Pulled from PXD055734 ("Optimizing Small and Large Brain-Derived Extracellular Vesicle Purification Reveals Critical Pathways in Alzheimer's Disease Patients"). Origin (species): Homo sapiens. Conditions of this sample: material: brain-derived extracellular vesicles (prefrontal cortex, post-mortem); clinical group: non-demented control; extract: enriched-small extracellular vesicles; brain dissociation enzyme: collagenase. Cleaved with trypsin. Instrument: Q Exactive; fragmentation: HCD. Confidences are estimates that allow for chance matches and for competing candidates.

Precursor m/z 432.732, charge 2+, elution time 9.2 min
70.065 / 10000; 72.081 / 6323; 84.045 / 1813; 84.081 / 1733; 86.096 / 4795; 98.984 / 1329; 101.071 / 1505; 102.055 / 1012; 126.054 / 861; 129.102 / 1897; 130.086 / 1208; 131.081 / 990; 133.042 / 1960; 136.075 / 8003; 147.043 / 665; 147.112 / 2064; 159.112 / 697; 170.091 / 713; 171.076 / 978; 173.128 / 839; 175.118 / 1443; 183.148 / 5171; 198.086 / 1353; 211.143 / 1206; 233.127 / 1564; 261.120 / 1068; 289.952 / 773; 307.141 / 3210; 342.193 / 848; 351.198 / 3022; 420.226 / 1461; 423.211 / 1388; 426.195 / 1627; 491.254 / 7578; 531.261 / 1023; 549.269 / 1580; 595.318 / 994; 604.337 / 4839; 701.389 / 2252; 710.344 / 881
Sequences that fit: {"YPITQSR": "fairly confident"}
Share of listed intensity explained: 59%
Bonds covered: 4 of 6
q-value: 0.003
Protein: Neurocan core protein (NCAN, O14594)
Residues: 218-224
Order not fixed by the main ion series: T4-S6
Matched peaks: 175.118 y1, 491.254 y4, 604.337 y5, 701.389 y6, 351.198 y6^2, 261.120 b2, 342.193 y6-H2O^2, 233.127 a2, 183.148 PI-CO internal, 211.143 PI internal, 70.065 immonium P, 84.045 immonium Q-NH3, 86.096 immonium L/I, 101.071 immonium Q, 136.075 immonium Y